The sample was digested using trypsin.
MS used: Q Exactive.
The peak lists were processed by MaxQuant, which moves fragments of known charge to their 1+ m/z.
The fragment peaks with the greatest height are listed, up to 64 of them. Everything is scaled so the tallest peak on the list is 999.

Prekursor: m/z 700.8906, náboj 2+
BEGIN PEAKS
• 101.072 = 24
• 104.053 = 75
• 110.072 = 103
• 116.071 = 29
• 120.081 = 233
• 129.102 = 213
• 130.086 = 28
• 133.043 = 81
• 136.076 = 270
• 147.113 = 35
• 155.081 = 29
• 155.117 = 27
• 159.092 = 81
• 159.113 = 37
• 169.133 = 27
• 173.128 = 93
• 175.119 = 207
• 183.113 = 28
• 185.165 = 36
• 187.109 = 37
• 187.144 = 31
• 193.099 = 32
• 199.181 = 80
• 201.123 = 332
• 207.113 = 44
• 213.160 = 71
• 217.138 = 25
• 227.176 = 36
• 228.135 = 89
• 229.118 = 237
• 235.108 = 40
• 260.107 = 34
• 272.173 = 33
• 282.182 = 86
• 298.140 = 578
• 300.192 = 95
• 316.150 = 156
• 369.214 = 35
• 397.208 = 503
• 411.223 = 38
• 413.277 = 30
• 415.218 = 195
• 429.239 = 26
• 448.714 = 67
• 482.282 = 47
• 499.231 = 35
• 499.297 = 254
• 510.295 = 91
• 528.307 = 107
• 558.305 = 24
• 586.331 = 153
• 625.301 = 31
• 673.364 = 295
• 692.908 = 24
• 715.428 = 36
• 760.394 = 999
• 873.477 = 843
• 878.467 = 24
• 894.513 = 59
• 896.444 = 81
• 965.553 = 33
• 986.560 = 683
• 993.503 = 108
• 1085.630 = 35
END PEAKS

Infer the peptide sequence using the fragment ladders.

Given a precursor m/z of 700.8906 and a charge of 2+, the neutral mass equals 1399.767 Da.

y series, read from the C-terminus, starting from water plus a proton (19.018):
y1 175.119: +156.101 = R
y 499.297: +324.178 = residues not identified by this step
y 586.331: +87.034 = S
y 673.364: +87.033 = S
y 760.394: +87.030 = S
y 873.477: +113.083 = L/I
y 986.560: +113.083 = L/I
y 1085.630: +99.070 = V
Interval from the last y ion to the full peptide (MH+): 315.14 = residues not identified by this step

b ladder from the N-terminus, baseline proton = 1.007:
b2 229.118: +228.111 = tentatively D + L/I, or E + V, or M + P, order unknown
b3 316.150: +87.032 = S
b4 415.218: +99.068 = V
b5 528.307: +113.089 = L/I

Sequence with mass gaps: [gap 228.111]SVLLSSS[gap 324.178]R. I and L are not distinguished.

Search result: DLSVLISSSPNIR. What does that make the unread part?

228.111: DL, 228.111 by calculation
324.178: PNI, 324.180 by calculation
Peptide mass: 1399.767 Da (calculated).

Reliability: 0.99
Ions assigned: y1 (175.119) | y4 (499.297) | y5 (586.331) | y6 (673.364) | y7 (760.394) | y8 (873.477) | y9 (986.560) | y10 (1085.630) | b2 (229.118) | b3 (316.150) | b4 (415.218) | b5 (528.307) | b3-18 (298.140) | b4-18 (397.208) | b5-18 (510.295) | a2 (201.123) | internal-SV-28 (159.113) | internal-VL-28 (185.165) | internal-SV (187.109) | internal-LI-28 (199.181) | internal-VL (213.160) | internal-LI (227.176) | internal-NI (228.135) | internal-LSV-18 (282.182) | internal-LSV (300.192) | internal-LSVL (413.277)